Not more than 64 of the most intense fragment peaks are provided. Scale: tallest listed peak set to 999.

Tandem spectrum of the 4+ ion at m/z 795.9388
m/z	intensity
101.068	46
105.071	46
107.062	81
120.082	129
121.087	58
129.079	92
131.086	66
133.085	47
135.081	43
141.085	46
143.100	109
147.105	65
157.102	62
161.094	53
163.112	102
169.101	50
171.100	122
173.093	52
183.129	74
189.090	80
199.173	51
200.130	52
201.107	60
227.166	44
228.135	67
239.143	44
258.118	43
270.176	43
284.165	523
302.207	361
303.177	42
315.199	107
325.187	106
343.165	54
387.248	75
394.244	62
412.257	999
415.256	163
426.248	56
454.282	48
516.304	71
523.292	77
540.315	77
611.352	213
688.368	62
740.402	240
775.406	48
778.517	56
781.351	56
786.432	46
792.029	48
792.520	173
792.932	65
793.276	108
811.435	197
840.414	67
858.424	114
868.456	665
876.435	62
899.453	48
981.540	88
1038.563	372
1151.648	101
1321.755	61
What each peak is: y4+ at 412.257 | y5+ +Q at 540.315 | y6+ +A at 611.352 | y7+ +E at 740.402 | y8+ +A at 811.435 | y9+ +G at 868.456 | y10+ +L at 981.540 | y11+ +G at 1038.563 | y12+ +L at 1151.648 | y14+ +GL at 1321.755 | b2+ +ST at 189.090 | b4+ +LI at 415.256 | b5+ +T at 516.304 | b9+ at 876.435 | y4-H2O+ at 394.244 | y5-NH3+ at 523.292 | b3-H2O+ at 284.165 | b9-H2O+ at 858.424 | a2+ at 161.094 | int(TA) at 173.093 | int(IN) at 228.135 | int(PIN) at 325.187 | int(GSTP) at 343.165 | imm. F at 120.082
Best candidate: STLITDGSTPINLFNTALGLLGLGAEAQPPAK (fairly high, 90%)
Chemical formula: C142H234N36O46 | Precursor error: +5.7 ppm | Intensity explained: 61% | Cleavages seen: 14 of 31 | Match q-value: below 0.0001 | Protein match: Major vault protein (MVP, Q3SYU9) | Position in protein: 829-860 | Taxon: Bos taurus | Precursor neutral mass: 3179.726 Da

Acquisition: The specimen is from Bos taurus. Enzymatic digestion was performed using trypsin. Analysis was carried out on Q Exactive.